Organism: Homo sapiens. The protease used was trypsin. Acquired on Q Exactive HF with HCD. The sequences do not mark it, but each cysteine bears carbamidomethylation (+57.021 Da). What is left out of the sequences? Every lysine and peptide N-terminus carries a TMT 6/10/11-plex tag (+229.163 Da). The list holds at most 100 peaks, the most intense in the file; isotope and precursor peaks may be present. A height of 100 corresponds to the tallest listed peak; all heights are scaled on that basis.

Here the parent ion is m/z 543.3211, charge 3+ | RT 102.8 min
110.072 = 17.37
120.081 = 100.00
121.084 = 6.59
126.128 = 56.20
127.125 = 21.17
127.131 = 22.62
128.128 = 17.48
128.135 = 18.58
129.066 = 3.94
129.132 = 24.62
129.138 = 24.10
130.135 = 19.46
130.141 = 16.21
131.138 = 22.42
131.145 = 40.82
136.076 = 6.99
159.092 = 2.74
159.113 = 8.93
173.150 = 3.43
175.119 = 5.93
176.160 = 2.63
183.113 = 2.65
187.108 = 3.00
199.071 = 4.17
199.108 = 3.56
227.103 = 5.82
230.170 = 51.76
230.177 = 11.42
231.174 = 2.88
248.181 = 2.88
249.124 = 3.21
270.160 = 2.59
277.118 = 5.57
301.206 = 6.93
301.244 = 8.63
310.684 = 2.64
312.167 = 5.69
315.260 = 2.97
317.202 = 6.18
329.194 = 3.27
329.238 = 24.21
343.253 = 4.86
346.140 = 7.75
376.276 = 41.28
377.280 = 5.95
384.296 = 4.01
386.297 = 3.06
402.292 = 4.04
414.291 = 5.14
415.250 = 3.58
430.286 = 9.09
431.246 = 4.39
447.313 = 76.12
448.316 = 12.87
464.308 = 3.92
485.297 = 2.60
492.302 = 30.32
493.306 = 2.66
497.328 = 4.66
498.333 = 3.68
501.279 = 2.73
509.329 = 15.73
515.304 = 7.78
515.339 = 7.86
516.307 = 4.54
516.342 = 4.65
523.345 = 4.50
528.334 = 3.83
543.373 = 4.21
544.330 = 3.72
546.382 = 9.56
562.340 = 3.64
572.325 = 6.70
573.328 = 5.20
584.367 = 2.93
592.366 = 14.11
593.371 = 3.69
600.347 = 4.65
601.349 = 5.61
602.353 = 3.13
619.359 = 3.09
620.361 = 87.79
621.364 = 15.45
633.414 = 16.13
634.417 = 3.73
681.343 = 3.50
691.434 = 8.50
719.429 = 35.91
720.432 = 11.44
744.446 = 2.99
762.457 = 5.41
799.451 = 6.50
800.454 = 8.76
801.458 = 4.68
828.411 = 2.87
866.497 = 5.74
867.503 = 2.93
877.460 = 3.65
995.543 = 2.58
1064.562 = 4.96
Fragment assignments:
- 376.276: y1 +K
- 447.313: y2 +A
- 546.382: y3 +V
- 633.414: y4 +S
- 762.457: y5 +E
- 329.238: b1 +V
- 492.302: b2 +Y
- 620.361: b3 +Q
- 719.429: b4 +V
- 866.497: b5 +F
- 995.543: b6 +E
- 430.286: y2-NH3
- 744.446: y5-H2O
- 1064.562: b7-H2O
- 301.244: a1
- 464.308: a2
- 592.366: a3
- 691.434: a4
- 159.113: int. SV-CO
- 187.108: int. SV
- 249.124: int. FE-CO
- 277.118: int. FE
- 120.081: F immonium
- 136.076: Y immonium
- 230.170: cleaved tag
- 126.128: tag reporter
- 127.125: tag reporter
- 127.131: tag reporter
- 128.128: tag reporter
- 128.135: tag reporter
- 129.132: tag reporter
- 129.138: tag reporter
- 130.135: tag reporter
- 130.141: tag reporter
- 131.138: tag reporter
- 131.145: tag reporter
- 121.084: F immonium isotope
- 231.174: cleaved tag isotope
- 377.280: y1 isotope
- 448.316: y2 isotope
- 493.306: b2 isotope
- 593.371: a3 isotope
- 621.364: b3 isotope
- 634.417: y4 isotope
- 720.432: b4 isotope
- 867.503: b5 isotope
Proposed sequence: VYQVFESVAK 99%
Modified residues: only the fixed ones; Elemental formula: C71[13C]8H124N14[15N]2O20; Mass error: +1.7 ppm; Intensity explained: 77%; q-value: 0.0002; Source protein: 2-methoxy-6-polyprenyl-1,4-benzoquinol methylase, mitochondrial (COQ5, Q5HYK3); Residues: 68-77; Protein's organism: Homo sapiens